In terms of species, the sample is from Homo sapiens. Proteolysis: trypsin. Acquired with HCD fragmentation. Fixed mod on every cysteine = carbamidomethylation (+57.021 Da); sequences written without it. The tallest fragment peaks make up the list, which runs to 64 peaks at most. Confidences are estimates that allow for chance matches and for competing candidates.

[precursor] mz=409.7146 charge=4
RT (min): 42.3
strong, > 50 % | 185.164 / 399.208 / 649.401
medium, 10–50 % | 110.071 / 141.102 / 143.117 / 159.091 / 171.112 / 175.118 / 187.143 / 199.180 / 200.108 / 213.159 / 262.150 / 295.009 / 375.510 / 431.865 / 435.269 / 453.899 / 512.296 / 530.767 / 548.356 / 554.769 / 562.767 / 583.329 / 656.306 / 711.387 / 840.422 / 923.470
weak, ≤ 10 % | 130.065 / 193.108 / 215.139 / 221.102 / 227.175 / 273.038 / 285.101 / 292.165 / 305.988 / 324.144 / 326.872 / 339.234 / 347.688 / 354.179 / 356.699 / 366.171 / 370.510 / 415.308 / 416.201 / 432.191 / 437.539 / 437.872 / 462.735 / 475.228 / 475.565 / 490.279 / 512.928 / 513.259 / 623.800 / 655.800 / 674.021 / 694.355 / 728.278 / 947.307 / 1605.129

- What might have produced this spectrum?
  {"VLLWHM[Oxidation]EQAIHSR": "99%"}

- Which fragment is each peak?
  - y1 +R, 175.118
- y2 +S, 262.150
- y3 +H, 399.208
- y3++, 200.108
- y4 +I, 512.296
- y5 +A, 583.329
- y5++, 292.165
- y6 +Q, 711.387
- y7 +E, 840.422
- y9++ +HM[Oxidation], 562.767
- y9+++, 375.510
- y10++ +W, 655.800
- y10+++, 437.539
- y11+++ +L, 475.228
- y12+++ +L, 512.928
- b2 +VL, 213.159
- y6-NH3, 694.355
- y6-NH3++, 347.688
- y8-CH4SO, 923.470
- y9-CH4SO++, 530.767
- a2, 185.164
- internal LL-CO, 199.180
- internal LL, 227.175
- internal HM[Oxidation], 285.101
- internal WH, 324.144
- imm. H, 110.071
- imm. W, 159.091
- y10+++ M+1, 437.872
- y11+++ M+1, 475.565
- y12+++ M+1, 513.259

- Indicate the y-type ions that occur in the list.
  y1, y2, y3, y4, y5, y6, y7, y9, y10, y11 and y12.

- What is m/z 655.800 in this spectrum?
  Ion y10++ is the peak at m/z 655.800: the last 10 residues (WHMEQAIHSR), charge 2+.

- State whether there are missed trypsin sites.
  The peptide contains none.